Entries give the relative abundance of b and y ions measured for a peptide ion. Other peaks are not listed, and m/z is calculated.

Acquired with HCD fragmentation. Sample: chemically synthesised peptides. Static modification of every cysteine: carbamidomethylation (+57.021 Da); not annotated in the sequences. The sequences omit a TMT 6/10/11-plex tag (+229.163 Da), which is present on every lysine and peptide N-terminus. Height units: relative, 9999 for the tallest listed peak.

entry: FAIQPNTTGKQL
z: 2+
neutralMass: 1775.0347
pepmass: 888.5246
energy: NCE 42
peaks:
  377.24: 6801  # b1
  448.28: 9999  # b2
  561.36: 4099  # b3
  617.42: 500  # y3
  674.44: 1200  # y4
  689.42: 2300  # b4
  775.49: 600  # y5
  876.54: 400  # y6
  900.51: 200  # b6
  990.58: 300  # y7
  1001.56: 200  # b7
  1087.63: 1400  # y8
  1215.69: 100  # y9

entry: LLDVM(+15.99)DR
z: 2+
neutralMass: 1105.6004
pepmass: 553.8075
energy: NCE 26
peaks:
  175.12: 5698  # y1
  290.15: 300  # y2
  343.25: 1500  # b1
  437.18: 100  # y3
  456.34: 800  # b2
  536.25: 6699  # y4
  571.37: 9999  # b3
  651.28: 400  # y5
  670.43: 1500  # b4
  764.36: 1100  # y6
  817.47: 900  # b5
  932.50: 2900  # b6

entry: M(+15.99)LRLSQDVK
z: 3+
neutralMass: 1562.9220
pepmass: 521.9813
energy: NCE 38
peaks:
  238.18: 250  # y2(2+)
  323.70: 375  # b3(2+)
  376.28: 6498  # y1
  377.21: 875  # b1
  475.34: 9999  # y2
  490.29: 625  # b2
  537.83: 1250  # y7(2+)
  545.30: 1999  # b7(2+)
  590.37: 3999  # y3
  594.37: 3125  # y8(2+)
  718.43: 1250  # y4
  805.46: 1250  # y5
  918.55: 500  # y6

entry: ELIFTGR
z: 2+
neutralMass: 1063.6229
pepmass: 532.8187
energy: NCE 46
peaks:
  175.12: 4599  # y1
  232.14: 1200  # y2
  333.19: 1000  # y3
  359.21: 8197  # b1
  472.30: 9999  # b2
  480.26: 1200  # y4
  585.38: 5097  # b3
  593.34: 800  # y5
  706.42: 1400  # y6
  732.45: 800  # b4

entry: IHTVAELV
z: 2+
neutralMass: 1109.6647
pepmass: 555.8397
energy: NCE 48
peaks:
  118.09: 800  # y1
  231.17: 1400  # y2
  340.72: 1100  # b4(2+)
  343.25: 7797  # b1
  376.24: 1100  # b5(2+)
  480.31: 9999  # b2
  581.36: 5600  # b3
  680.43: 1800  # b4
  751.47: 1400  # b5
  880.51: 300  # b6

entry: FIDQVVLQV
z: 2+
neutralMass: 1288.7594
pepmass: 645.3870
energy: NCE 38
peaks:
  118.09: 200  # y1
  246.14: 1200  # y2
  359.23: 300  # y3
  377.24: 1000  # b1
  490.32: 1000  # b2
  605.35: 3899  # b3
  733.41: 9999  # b4
  832.48: 9501  # b5
  931.55: 4499  # b6
  1044.63: 800  # b7

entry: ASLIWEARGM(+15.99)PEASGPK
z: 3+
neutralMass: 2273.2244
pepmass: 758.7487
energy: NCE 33
peaks:
  237.17: 238  # y2(2+)
  301.21: 4404  # b1
  376.28: 2619  # y1
  388.24: 5239  # b2
  457.76: 1190  # y7(2+)
  473.33: 7499  # y2
  501.32: 8930  # b3
  530.35: 5117  # y3
  578.84: 1904  # b8(2+)
  607.35: 952  # b9(2+)
  614.41: 9999  # b4
  617.38: 4643  # y4
  673.36: 1310  # y11(2+)
  688.42: 5478  # y5
  800.49: 3808  # b5
  817.46: 952  # y6
  914.51: 6430  # y7
  929.53: 5595  # b6
  1000.57: 2142  # b7
  1360.72: 476  # b10
  1898.96: 1786  # b16

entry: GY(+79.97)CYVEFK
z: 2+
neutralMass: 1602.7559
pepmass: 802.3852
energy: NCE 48
peaks:
  287.19: 9999  # b1
  376.28: 7797  # y1
  523.34: 6298  # y2
  530.22: 6601  # b2
  652.39: 3601  # y3
  690.25: 8700  # b3
  751.46: 1899  # y4
  853.32: 5097  # b4
  914.52: 800  # y5
  952.38: 1700  # b5
  1081.43: 1200  # b6

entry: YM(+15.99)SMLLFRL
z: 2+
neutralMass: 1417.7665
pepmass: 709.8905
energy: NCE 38
peaks:
  132.10: 294  # y1
  288.20: 2059  # y2
  393.23: 9999  # b1
  435.27: 2353  # y3
  540.27: 1617  # b2
  548.36: 2206  # y4
  627.30: 2793  # b3
  644.34: 1177  # b8(2+)
  661.44: 1911  # y5
  758.34: 5292  # b4
  792.48: 3530  # y6
  871.43: 7060  # b5
  879.51: 4853  # y7
  984.51: 3676  # b6
  1026.55: 735  # y8

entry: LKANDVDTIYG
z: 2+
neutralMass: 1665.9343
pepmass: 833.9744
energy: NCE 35
peaks:
  239.10: 900  # y2
  343.25: 300  # b1
  500.81: 5600  # b5(2+)
  550.35: 900  # b6(2+)
  607.86: 9999  # b7(2+)
  658.38: 5600  # b8(2+)
  700.51: 200  # b2
  714.93: 800  # b9(2+)
  885.59: 200  # b4
  1000.62: 600  # b5
  1099.69: 100  # b6
  1214.71: 600  # b7
  1315.76: 400  # b8